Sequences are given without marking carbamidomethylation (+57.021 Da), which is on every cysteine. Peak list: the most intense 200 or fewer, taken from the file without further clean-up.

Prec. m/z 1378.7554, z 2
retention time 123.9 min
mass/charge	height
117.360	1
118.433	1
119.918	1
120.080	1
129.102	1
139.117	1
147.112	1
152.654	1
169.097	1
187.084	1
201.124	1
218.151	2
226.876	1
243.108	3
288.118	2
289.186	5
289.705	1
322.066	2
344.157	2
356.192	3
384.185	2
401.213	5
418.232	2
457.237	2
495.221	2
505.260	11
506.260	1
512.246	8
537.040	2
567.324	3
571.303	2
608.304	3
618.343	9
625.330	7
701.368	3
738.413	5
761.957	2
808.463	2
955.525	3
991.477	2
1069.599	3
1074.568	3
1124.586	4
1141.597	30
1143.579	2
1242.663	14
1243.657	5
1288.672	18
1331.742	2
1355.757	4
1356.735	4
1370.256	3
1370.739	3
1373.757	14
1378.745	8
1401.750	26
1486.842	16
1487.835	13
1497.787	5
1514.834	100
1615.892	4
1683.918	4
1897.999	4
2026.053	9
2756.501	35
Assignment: RPIAEIQFADFILPATNQIISEAAK (very strong, 99%)
Formula: C126H202N32O37
Theoretical neutral mass: 2755.4909 Da
Mass error: +2.0 ppm
Explained intensity: 88%
Bond coverage: 16 of 24
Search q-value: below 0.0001
Precursor neutral mass: 2755.496 Da
What each peak is:
* 120.080 = Imm-F
* 129.102 = y1-H2O
* 147.112 = y1
* 169.097 = PA internal
* 201.124 = y2-NH3
* 218.151 = y2
* 243.108 = NQ internal
* 288.118 = SEA internal
* 289.186 = y3
* 344.157 = TNQ internal
* 356.192 = NQI internal
* 384.185 = PATN internal
* 418.232 = y4
* 457.237 = TNQI internal
* 505.260 = y5
* 506.260 = y5+i
* 512.246 = PATNQ internal
* 567.324 = b5
* 618.343 = y6
* 625.330 = PATNQI internal
* 701.368 = b12^2
* 808.463 = b7
* 955.525 = b8
* 1074.568 = y10
* 1124.586 = b10-NH3
* 1141.597 = b10
* 1242.663 = y12
* 1243.657 = y12+i
* 1288.672 = b11
* 1355.757 = y13
* 1370.256 = parent-NH3^2
* 1373.757 = a12
* 1378.745 = parent^2
* 1401.750 = b12
* 1486.842 = a13
* 1487.835 = a13+i
* 1497.787 = b13-NH3
* 1514.834 = b13
* 1615.892 = y15
* 1897.999 = b17
* 2026.053 = b18
* 2756.501 = parent

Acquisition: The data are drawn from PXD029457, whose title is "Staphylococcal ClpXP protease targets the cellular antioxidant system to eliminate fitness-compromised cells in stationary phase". Sample origin: Staphylococcus aureus. Digest: trypsin. Which instrument? Orbitrap Fusion Lumos.